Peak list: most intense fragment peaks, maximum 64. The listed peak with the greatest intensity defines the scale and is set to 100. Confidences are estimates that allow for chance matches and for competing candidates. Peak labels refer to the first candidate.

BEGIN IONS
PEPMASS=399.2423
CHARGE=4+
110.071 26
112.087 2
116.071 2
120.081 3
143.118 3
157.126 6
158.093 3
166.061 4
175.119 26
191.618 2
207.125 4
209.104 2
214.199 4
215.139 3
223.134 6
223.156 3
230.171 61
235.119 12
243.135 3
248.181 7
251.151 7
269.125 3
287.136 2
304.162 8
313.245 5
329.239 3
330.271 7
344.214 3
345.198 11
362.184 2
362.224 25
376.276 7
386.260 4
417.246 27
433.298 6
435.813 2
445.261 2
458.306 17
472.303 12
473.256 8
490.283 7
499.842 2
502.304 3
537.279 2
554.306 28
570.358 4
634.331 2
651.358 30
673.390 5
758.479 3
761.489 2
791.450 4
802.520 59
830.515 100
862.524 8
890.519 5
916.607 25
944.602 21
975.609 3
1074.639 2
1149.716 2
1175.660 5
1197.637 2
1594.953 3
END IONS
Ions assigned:
175.119,y(1)
304.162,y(2)
417.246,y(3)
554.306,y(4)
651.358,y(5)
345.198,b(1)
473.256,b(2)
830.515,b(3)
472.303,b(4)++
158.093,y(1)-NH3
287.136,y(2)-NH3
537.279,y(4)-NH3
634.331,y(5)-NH3
445.261,a(2)
802.520,a(3)
207.125,internal PH-CO
215.139,internal LE-CO
223.156,internal HL-CO
235.119,internal PH
243.135,internal LE
251.151,internal HL
110.071,imm. H
112.087,imm. R-NH3
230.171,whole tag
Top candidate: [+229.1629]-DQK[+229.1629]LPHLER
P(correct): 99%
Chemical formula: C65[13C]8H122N18[15N]2O19; Calculated mass: 1592.9404 Da; Mass error: -0.2 ppm; Intensity explained: 66%; Bond coverage: 8 of 8; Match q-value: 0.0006; Protein's organism: Homo sapiens

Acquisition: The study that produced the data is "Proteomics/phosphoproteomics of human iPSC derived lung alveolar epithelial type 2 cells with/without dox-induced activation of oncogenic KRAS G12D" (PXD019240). The origin of the sample is Homo sapiens. Recorded for this sample: strain: iPSC line with NKX2-1 GFP and SFTPC tdTomato reporters; material: iPSC-derived alveolar epithelial type 2 cells; genotype: doxycycline-inducible KRAS G12D in AAVS1; extract: whole proteome; tmt mix: doxycycline vs vehicle. Proteins were cut into peptides with trypsin. Recorded on Q Exactive HF-X. Multiply charged fragments may be listed at their singly charged m/z, since the data were charge-deconvoluted.